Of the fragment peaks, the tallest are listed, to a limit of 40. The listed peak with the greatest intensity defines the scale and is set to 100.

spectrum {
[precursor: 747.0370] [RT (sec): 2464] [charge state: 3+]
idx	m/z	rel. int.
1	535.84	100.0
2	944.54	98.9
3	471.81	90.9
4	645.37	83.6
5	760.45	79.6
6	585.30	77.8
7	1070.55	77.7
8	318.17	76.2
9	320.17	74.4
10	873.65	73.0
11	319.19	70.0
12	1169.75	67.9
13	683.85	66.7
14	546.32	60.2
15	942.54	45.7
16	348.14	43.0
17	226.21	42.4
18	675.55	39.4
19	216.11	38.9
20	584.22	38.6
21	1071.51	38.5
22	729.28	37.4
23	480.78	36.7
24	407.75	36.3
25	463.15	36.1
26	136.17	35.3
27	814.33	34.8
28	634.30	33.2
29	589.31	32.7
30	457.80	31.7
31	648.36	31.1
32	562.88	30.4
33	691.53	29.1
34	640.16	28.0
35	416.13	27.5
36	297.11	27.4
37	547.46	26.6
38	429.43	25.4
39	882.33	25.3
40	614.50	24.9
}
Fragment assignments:
546.32 y5+
645.37 y6+
760.45 y7+
873.65 y8+
944.54 y9+
1169.75 y11+
585.30 y11++
882.33 y16++
614.50 b6+
814.33 b8+
407.75 b8++
942.54 b9+
471.81 b9++
1070.55 b10+
535.84 b10++
584.22 b11++
648.36 b12++
683.85 b13++
640.16 b12-NH3++ or y12-H2O++
547.46 y5+ iso1
1071.51 b10+ iso1
Best match: (+43.01)-GAAHPHEAQQPQALDVGSLNR
ID confidence: 0.30
Other candidates: nothing close

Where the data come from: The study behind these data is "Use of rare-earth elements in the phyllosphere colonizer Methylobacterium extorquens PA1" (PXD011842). Sample from Methylorubrum extorquens PA1. Sample details: strain: PA1; material: bacterial cells. Protein cleavage by trypsin. Data were collected with HCD fragmentation on Orbitrap Fusion. Expect fragment mass errors of up to 0.5 m/z.